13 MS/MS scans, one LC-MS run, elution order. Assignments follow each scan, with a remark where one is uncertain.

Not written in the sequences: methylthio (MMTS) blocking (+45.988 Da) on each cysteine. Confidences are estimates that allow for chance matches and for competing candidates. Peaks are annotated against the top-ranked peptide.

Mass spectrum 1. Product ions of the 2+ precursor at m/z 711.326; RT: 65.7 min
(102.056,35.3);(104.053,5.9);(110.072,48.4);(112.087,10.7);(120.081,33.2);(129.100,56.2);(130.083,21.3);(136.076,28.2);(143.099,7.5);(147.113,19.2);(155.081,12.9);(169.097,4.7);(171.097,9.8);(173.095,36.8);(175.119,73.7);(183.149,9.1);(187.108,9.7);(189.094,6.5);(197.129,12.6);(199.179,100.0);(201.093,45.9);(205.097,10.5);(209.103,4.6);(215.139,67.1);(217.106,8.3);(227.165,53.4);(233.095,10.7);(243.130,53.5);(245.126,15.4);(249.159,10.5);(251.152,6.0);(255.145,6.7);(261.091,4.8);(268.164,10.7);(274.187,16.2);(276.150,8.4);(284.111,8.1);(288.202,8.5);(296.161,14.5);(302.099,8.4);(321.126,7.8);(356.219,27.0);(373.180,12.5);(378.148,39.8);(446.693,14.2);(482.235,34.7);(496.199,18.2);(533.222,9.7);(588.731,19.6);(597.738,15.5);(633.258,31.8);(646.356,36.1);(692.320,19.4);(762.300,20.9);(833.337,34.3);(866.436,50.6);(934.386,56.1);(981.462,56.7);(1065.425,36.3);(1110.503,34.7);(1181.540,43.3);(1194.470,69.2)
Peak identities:
102.056,E immonium
104.053,M immonium
110.072,H immonium
112.087,R-17 immonium
175.119,y1
199.179,a2
356.219,b3
496.199,y4
533.222,y9^2+
588.731,y10-18^2+
597.738,y10^2+
633.258,y5
762.300,y6
833.337,y7
934.386,y8
1065.425,y9
1194.470,y10
First choice: LIEMTAEHACTR with an M+1 precursor
Chance of being right: 99%
PTMs: only the fixed ones; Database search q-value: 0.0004

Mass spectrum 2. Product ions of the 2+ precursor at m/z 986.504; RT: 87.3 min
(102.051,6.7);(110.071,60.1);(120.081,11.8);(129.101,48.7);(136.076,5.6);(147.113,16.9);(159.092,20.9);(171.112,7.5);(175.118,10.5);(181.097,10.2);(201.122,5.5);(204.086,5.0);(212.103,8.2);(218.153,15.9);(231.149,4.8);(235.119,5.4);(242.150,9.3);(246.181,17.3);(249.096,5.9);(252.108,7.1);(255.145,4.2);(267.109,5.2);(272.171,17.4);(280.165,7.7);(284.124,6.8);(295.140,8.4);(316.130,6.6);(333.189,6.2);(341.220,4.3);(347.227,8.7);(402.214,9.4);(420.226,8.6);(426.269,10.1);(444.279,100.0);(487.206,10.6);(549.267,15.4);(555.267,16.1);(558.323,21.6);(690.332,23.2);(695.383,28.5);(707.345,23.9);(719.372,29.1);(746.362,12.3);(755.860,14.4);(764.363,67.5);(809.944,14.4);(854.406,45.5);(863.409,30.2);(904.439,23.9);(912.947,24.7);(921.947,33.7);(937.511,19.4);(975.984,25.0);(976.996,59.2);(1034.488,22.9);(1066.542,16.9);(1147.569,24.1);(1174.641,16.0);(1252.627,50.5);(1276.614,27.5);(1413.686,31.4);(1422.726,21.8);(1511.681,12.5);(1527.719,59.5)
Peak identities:
110.071,H immonium
120.081,F immonium
129.101,y1-18
147.113,y1
159.092,W immonium
171.112,int GL
201.122,int TV
212.103,int NP
246.181,y2
249.096,int EH-18
252.108,int HN
267.109,int EH
316.130,int WE
333.189,b3
347.227,y3
402.214,b4-18
420.226,b4
426.269,y4-18
444.279,y4
549.267,b5
558.323,y5
695.383,y6
707.345,b12^2+
719.372,b7
755.860,b13-17^2+
764.363,b13^2+
854.406,b15-18^2+
863.409,b15^2+
904.439,b16-17^2+
912.947,b16^2+
921.947,y16^2+
937.511,y8
976.996,precursor-18^2+
1034.488,b9
1066.542,y9
1147.569,b10
1252.627,y10
1276.614,b11
1413.686,b12
1422.726,y12
1527.719,b13
First choice: KGFSEGLWEIEHNPTVK with an M+1 precursor
Chance of being right: 99%
PTMs: none; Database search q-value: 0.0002; Source protein: Heparin binding growth factor (HDGF, A0A8V1AE27); Species: Gallus gallus

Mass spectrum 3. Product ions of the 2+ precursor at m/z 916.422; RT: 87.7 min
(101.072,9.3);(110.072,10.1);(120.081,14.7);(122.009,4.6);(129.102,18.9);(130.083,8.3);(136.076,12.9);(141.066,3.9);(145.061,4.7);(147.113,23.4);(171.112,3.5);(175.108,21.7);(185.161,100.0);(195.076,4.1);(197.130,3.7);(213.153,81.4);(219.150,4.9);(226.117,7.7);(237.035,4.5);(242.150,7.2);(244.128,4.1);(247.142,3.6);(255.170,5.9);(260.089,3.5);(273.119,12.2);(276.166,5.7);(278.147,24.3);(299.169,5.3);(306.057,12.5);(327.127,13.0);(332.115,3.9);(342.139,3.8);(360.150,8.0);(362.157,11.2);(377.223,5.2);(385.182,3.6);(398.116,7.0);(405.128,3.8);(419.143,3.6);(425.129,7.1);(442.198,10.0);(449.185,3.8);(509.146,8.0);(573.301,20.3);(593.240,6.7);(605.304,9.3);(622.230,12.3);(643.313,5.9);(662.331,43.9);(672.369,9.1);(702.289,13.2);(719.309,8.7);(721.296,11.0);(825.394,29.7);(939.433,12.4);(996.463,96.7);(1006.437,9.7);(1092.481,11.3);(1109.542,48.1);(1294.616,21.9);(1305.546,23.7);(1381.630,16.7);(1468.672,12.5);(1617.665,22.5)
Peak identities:
101.072,Q immonium
129.102,y1-18
136.076,Y immonium
145.061,int SG
147.113,y1
171.112,int IG
237.035,int CS
242.150,int QI
273.119,int SGQ
299.169,int GQI
360.150,int SSGQ
362.157,b3
377.223,y3
449.185,b4
593.240,b6
605.304,y6
662.331,y7
721.296,b7
825.394,y8
939.433,y9
996.463,y10
1109.542,y11
1294.616,y13
1381.630,y14
1468.672,y15
1617.665,y16
First choice: VICSSGQIGNYGGGNVMK with an M+2 precursor
Chance of being right: 99%
PTMs: only the fixed ones; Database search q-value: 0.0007; Source protein: Methylated-DNA--protein-cysteine methyltransferase (MGMT, A0A1D5PYE3); Species: Gallus gallus

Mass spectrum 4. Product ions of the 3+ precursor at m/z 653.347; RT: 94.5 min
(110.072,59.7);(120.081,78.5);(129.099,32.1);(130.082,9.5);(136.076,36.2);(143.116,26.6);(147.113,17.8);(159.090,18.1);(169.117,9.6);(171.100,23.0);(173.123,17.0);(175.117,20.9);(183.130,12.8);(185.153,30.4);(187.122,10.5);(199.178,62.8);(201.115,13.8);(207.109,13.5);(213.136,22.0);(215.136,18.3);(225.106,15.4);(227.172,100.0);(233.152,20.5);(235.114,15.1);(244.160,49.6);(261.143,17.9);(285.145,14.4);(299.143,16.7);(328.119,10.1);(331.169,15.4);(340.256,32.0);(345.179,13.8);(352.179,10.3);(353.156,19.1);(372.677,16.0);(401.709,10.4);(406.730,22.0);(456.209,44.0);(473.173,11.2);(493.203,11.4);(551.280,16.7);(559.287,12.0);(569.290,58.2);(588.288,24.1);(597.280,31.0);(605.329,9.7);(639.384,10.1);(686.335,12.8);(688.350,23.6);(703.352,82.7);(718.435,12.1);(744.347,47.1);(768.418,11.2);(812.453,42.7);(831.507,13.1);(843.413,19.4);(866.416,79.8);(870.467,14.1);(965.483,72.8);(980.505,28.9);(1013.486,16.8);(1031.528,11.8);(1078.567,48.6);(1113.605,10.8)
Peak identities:
110.072,H immonium
120.081,F immonium
147.113,y1
299.143,b5^2+
353.156,b3
372.677,b6^2+
406.730,y7^2+
456.209,int PDDK
569.290,int PDDKI
597.280,b5
744.347,b6
812.453,y7
843.413,b7
1013.486,b9-18
First choice: HSQPFFVTSLPDDKIPK with an M+2 precursor
Chance of being right: 80%

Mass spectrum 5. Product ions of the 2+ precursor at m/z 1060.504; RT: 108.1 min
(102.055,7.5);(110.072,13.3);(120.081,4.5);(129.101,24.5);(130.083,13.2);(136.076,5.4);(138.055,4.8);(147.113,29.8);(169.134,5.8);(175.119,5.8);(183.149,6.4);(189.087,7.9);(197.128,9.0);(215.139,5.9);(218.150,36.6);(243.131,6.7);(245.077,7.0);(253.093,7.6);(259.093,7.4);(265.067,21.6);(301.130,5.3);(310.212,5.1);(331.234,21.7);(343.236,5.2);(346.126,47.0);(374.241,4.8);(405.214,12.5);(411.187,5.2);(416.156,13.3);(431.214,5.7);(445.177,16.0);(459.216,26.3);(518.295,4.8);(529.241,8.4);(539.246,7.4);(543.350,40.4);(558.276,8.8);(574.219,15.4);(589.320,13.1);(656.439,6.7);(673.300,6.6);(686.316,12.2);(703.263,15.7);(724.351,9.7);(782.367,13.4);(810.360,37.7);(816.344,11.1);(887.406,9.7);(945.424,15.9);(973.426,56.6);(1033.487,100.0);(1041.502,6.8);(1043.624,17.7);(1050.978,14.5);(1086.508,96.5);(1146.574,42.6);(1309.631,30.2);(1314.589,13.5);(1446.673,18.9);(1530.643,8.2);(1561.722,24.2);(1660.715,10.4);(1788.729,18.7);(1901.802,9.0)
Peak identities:
102.055,E immonium
110.072,H immonium
129.101,y1-18
136.076,Y immonium
147.113,y1
189.087,a2
215.139,int EL-28
218.150,y2
243.131,int EL
245.077,int DE
253.093,int DH
259.093,int EE
301.130,int HY
331.234,y3
346.126,b3
416.156,int DHY
445.177,int PMTD
529.241,int DHYL
558.276,b5
574.219,int PMTDE
589.320,y5
673.300,b6
703.263,int PMTDEE
782.367,a7
810.360,b7
945.424,a8
973.426,b8
1033.487,y9
1050.978,precursor-18^2+
1086.508,b9
1146.574,y10
1309.631,y11
1314.589,b11
1446.673,y12
1561.722,y13
First choice: SEELVDHYLPMTDEELAK with an M+1 precursor
Chance of being right: 99%
PTMs: none; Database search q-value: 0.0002; Source protein: Perilipin (PLIN4, A0A8V1ADC3); Species: Gallus gallus

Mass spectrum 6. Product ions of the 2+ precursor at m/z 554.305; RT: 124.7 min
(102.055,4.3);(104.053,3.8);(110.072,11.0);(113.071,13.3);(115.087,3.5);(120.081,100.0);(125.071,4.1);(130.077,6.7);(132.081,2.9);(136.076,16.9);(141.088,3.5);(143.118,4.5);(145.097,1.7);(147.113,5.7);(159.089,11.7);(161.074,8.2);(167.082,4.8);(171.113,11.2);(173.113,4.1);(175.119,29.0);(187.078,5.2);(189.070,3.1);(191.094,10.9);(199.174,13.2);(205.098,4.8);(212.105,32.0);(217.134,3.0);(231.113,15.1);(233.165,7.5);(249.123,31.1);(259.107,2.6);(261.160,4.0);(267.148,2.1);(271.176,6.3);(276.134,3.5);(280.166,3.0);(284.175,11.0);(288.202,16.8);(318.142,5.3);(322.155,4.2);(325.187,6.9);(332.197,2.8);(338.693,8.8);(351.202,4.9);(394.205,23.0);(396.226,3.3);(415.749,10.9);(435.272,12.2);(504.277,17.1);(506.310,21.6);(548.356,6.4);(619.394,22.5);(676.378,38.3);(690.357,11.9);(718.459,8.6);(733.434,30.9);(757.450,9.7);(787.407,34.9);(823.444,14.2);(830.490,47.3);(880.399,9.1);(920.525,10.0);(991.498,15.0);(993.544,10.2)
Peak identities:
102.055,a1
120.081,F immonium
175.119,y1
212.105,int PN
233.165,int FI-28
249.123,a2
259.107,b2-18
261.160,int FI
271.176,y2-17
288.202,y2
325.187,int PNL
332.197,int LAF
396.226,int PNLA
415.749,y7^2+
435.272,y3
506.310,y4
619.394,y5
733.434,y6
830.490,y7
First choice: EFPNLAFIR with an M+1 precursor
Chance of being right: 99%
PTMs: none; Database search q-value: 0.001; Source protein: Keratocan (PRELP, A0A8V1A1E8); Species: Gallus gallus

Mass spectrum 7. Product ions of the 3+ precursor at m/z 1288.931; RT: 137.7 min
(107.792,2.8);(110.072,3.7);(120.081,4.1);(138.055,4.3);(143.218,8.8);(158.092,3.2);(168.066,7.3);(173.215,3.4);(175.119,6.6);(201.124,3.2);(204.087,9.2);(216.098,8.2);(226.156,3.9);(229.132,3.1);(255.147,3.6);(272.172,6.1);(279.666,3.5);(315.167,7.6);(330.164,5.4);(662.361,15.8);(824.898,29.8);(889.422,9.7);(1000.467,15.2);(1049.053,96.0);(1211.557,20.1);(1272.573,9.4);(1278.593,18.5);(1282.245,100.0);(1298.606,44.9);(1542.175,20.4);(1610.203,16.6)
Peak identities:
110.072,H immonium
120.081,F immonium
158.092,y1-17
175.119,y1
201.124,int IS
226.156,int PK
255.147,y2-17
272.172,y2
330.164,b3
662.361,y6
824.898,y15^2+
889.422,y16^2+
1211.557,b21-18^2+
1282.245,precursor-18^3+
1542.175,y27^2+
First choice: EISELAHNFVMVNLEDDEEPKDEAFSPDGGYIPR with an M+2 precursor
Chance of being right: 55%

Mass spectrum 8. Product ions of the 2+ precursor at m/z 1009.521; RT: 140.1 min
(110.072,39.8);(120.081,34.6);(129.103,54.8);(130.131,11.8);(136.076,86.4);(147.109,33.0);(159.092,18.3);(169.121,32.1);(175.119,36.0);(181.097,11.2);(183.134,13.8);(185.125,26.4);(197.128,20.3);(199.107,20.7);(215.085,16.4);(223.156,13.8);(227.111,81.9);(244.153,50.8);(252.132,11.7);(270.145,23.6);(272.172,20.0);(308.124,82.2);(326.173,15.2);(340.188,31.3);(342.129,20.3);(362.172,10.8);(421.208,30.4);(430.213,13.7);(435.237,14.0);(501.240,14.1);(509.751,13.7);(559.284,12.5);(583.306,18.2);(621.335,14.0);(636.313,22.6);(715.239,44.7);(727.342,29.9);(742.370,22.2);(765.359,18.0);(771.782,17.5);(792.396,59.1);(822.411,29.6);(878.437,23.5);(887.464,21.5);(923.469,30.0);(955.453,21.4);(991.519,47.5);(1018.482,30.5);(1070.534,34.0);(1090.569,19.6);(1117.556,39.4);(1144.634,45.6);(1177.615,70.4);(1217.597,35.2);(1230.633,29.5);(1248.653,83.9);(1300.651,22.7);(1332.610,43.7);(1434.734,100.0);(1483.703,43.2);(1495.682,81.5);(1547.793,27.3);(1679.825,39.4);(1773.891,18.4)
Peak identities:
136.076,Y immonium
159.092,W immonium
175.119,y1
340.188,int PEL
342.129,int DPE
435.237,y3
583.306,b5
636.313,y5
765.359,y6
822.411,b7-18
878.437,y7
887.464,y15^2+
991.519,y8
1090.569,y9
1177.615,y10
1230.633,y11-18
1248.653,y11
1434.734,y12
1547.793,y13
1773.891,y15
First choice: KDPELWASVLLESNPYR with an M+1 precursor
Chance of being right: 99%
PTMs: none; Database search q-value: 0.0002

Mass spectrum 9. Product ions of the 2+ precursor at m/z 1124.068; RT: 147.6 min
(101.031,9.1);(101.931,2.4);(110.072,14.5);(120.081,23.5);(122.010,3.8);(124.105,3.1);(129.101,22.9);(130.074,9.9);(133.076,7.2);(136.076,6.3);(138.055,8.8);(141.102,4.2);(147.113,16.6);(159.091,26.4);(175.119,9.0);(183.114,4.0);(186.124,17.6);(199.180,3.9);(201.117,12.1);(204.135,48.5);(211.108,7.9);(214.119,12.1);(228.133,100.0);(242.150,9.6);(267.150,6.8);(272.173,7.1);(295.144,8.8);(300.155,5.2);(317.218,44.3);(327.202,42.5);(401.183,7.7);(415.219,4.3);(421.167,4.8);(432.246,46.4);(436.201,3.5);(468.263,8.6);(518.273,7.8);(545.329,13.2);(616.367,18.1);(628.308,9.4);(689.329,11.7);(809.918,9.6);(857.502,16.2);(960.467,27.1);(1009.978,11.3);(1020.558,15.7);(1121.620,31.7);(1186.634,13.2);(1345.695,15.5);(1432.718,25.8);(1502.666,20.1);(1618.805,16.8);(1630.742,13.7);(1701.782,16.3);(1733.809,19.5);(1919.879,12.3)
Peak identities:
110.072,H immonium
129.101,y1-18
136.076,Y immonium
147.113,y1
159.091,W immonium
186.124,y2-18
204.135,y2
211.108,b2-17
214.119,int NV
228.133,b2
242.150,int LQ
300.155,int AID
317.218,y3
327.202,b3
401.183,int VWD
415.219,y4-17
432.246,y4
545.329,y5
616.367,y6
628.308,b5
809.918,y14^2+
857.502,y8
960.467,y16^2+
1020.558,y9
1121.620,y10
1345.695,y12
1432.718,y13
1618.805,y14
1630.742,b13
1701.782,b14
First choice: INVWDWSSHTYLQAIDLGK with an M+1 precursor
Chance of being right: 99%
PTMs: none; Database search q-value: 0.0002; Source protein: Methanethiol oxidase (SELENBP1, A0A8V1ABZ5); Species: Gallus gallus

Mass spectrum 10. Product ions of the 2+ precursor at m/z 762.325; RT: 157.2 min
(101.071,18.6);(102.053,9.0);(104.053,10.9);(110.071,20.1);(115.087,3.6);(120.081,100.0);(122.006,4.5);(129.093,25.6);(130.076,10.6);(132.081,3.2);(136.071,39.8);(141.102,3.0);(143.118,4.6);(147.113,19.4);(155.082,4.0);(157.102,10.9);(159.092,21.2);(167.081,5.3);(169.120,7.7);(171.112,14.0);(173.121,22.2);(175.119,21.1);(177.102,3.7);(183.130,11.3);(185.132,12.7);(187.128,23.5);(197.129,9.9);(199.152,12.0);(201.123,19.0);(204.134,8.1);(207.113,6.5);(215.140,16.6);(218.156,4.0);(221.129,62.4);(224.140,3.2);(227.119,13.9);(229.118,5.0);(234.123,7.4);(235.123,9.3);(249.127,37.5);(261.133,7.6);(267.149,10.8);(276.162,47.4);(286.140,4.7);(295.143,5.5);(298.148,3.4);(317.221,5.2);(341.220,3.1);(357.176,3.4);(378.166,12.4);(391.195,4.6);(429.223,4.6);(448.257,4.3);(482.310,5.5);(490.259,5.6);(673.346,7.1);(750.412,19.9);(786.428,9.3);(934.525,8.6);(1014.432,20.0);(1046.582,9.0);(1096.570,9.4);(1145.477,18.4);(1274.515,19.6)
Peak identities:
104.053,M immonium
120.081,F immonium
175.119,y1
221.129,a2
249.127,b2
276.162,y2
378.166,b3
391.195,y3
490.259,y4
750.412,y6
1014.432,y8
1145.477,y9
1274.515,y10
First choice: TFEMCDFIVDTR with an M+1 precursor
Chance of being right: 99%
PTMs: only the fixed ones; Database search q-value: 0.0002

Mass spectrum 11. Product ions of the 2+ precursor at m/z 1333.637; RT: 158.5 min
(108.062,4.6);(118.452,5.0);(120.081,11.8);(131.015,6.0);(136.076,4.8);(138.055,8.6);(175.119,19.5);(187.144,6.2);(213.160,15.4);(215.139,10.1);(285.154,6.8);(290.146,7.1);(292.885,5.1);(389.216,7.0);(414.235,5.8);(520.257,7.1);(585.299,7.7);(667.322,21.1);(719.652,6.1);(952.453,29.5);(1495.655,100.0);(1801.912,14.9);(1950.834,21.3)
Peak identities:
120.081,F immonium
175.119,y1
213.160,b2
285.154,int LGN
290.146,y2
389.216,y3
520.257,y4
667.322,y5
952.453,y8
1495.655,y13
First choice: IVLGNFASGPVDPEMADGIDFMVDR with an M+1 precursor
Chance of being right: 90%
PTMs: none; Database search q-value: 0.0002; Source protein: Maspardin (SPG21, A0A8V0ZGJ1); Species: Gallus gallus

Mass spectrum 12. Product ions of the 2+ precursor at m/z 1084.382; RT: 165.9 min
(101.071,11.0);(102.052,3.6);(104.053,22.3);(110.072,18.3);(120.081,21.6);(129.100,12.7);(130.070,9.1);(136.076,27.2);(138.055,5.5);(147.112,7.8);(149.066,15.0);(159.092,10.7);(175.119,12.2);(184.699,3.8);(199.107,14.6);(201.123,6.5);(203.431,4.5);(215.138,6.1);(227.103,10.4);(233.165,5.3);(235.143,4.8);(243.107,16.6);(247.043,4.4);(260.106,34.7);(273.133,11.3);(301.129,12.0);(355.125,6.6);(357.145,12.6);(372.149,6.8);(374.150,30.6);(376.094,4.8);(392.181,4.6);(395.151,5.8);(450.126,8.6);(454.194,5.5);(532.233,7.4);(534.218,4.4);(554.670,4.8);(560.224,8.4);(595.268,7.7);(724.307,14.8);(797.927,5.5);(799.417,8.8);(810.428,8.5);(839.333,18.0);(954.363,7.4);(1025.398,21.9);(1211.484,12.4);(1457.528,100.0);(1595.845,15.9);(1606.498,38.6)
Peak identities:
101.071,Q immonium
104.053,M immonium
159.092,W immonium
175.119,y1
201.123,int SI
243.107,int QN
260.106,b2
273.133,int NW-28
301.129,int NW
374.150,b3
395.151,y3
450.126,int NWC
532.233,a4
560.224,b4
595.268,y5
724.307,y6
839.333,y7
954.363,y8
1025.398,y9
1211.484,y10
1457.528,y12
1606.498,y13
First choice: MQNWCPCWADDESICAR with an M+2 precursor
Chance of being right: 99%
PTMs: only the fixed ones; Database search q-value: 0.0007; Source protein: Eukaryotic translation initiation factor 2A (EIF2A, Q5ZKC1); Species: Gallus gallus

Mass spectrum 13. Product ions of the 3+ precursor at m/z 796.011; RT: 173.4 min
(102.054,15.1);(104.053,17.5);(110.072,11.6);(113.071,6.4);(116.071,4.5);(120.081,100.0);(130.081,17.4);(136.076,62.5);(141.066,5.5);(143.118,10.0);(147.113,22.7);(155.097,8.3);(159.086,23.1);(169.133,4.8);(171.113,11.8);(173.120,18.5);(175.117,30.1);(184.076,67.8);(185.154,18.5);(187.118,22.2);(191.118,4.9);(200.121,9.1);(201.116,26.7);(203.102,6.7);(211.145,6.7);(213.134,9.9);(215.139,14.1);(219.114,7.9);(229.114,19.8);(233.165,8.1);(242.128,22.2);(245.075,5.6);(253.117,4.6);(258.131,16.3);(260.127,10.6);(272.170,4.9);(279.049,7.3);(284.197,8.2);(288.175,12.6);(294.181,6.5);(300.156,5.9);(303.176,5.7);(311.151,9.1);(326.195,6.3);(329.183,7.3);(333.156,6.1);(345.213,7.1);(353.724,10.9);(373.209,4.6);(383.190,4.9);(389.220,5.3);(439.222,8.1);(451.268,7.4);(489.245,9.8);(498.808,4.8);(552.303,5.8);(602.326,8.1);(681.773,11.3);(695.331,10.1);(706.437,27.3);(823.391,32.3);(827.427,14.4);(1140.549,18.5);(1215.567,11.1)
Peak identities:
102.054,E immonium
120.081,F immonium
136.076,Y immonium
175.117,y1
333.156,b3
451.268,y3
695.331,y5
823.391,y6
1140.549,y9
First choice: NAFACFDEEATGFIQEDYLR with an M+1 precursor
Chance of being right: 85%
PTMs: only the fixed ones; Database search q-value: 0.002

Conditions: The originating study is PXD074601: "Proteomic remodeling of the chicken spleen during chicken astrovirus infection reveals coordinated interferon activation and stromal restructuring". This one is from Gallus gallus. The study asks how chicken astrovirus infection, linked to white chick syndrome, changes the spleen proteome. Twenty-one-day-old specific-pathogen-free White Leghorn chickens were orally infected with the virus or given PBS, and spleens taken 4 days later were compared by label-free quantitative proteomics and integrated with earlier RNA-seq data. Digestion of the proteins employed trypsin. The spectra were recorded on Q Exactive.